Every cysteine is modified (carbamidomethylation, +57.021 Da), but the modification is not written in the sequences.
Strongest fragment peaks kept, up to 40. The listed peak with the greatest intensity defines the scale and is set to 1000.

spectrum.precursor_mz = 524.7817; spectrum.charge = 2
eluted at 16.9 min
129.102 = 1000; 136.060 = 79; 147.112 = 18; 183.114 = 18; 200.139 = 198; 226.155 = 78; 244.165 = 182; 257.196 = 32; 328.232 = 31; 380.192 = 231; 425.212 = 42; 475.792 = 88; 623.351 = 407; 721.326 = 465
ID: AKKPAGAT[+79.9663]PK (confidence 0.90)
Modifications: phosphorylation on T8; Theoretical neutral mass: 1047.5478 Da; Matched intensity: 89%; Bond coverage: 4 of 9; Species: Homo sapiens; Measured neutral mass: 1047.549 Da; Order not fixed by the main ion series: A1-K2, P4-T8
Annotation: y1-H2O 129.102 | y7 721.326 | y7-H3PO4 623.351 | b2 200.139 | y2 244.165 | p-H3PO4++ 475.792 | y2-H2O 226.155 | y8++ 425.212 | internal KK 257.196 | b3 328.232 | y1 147.112 | b2-NH3 183.114

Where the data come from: The sample was prepared from Homo sapiens. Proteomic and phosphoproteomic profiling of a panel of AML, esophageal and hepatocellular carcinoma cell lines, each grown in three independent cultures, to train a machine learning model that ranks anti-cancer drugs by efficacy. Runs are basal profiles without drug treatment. Recorded for this sample: material: cancer cell line. Protein digestion was performed with trypsin. Mass spectrometer: Q Exactive Plus.